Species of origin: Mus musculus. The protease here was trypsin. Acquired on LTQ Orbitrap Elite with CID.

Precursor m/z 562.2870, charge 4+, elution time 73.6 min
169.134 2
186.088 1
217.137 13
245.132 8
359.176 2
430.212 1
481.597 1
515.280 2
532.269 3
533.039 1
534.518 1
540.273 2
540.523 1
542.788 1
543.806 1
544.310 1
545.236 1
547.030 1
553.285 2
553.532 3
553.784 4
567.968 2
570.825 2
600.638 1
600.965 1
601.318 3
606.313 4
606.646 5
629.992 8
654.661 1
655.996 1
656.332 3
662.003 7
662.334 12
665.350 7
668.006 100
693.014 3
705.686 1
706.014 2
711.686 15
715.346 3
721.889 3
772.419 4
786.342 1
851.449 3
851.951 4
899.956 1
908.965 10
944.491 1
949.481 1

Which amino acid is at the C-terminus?
The residue is lysine (K).

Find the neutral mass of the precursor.
The value is 2245.119 Da, the product of (m/z − 1.00728) and 4.

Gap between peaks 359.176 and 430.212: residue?
For a gap of 71.036, the match is alanine (A), with residue mass 71.037.

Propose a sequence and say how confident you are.
LMNADGTTLQDGRHDLVVYK
Confidence: almost certain
Runners-up: -

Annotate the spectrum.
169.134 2 ?
186.088 1 int. NA
217.137 13 a2
245.132 8 b2
359.176 2 b3
430.212 1 b4
481.597 1 y12(3+)
515.280 2 y13(3+)
532.269 3 ?
533.039 1 ?
534.518 1 ?
540.273 2 ?
540.523 1 ?
542.788 1 ?
543.806 1 y9(2+)
544.310 1 y9(2+) M+1
545.236 1 b5
547.030 1 ?
553.285 2 ?
553.532 3 ?
553.784 4 ?
567.968 2 y15(3+)
570.825 2 ?
600.638 1 ?
600.965 1 ?
601.318 3 y10(2+)
606.313 4 y16(3+)
606.646 5 y16(3+) M+1
629.992 8 y17(3+)
654.661 1 ?
655.996 1 ?
656.332 3 ?
662.003 7 ?
662.334 12 ?
665.350 7 y11(2+)
668.006 100 y18(3+)
693.014 3 ?
705.686 1 ?
706.014 2 ?
711.686 15 y19(3+)
715.346 3 ?
721.889 3 y12(2+)
772.419 4 y13(2+)
786.342 1 b8-H2O
851.449 3 y15(2+)
851.951 4 y15(2+) M+1
899.956 1 y16-H2O(2+)
908.965 10 y16(2+)
944.491 1 y17(2+)
949.481 1 ?

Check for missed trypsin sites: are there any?
Missed cleavages: 1; C-terminal to R13.

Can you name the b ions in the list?
b2, b3, b4 and b5.

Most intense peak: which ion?
What appears at m/z 668.006 is y18(3+), namely the last 18 residues (NADGTTLQDGRHDLVVYK), charge 3+.

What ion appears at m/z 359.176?
Peak m/z 359.176 -> b3: the first 3 residues (LMN), charge 1+.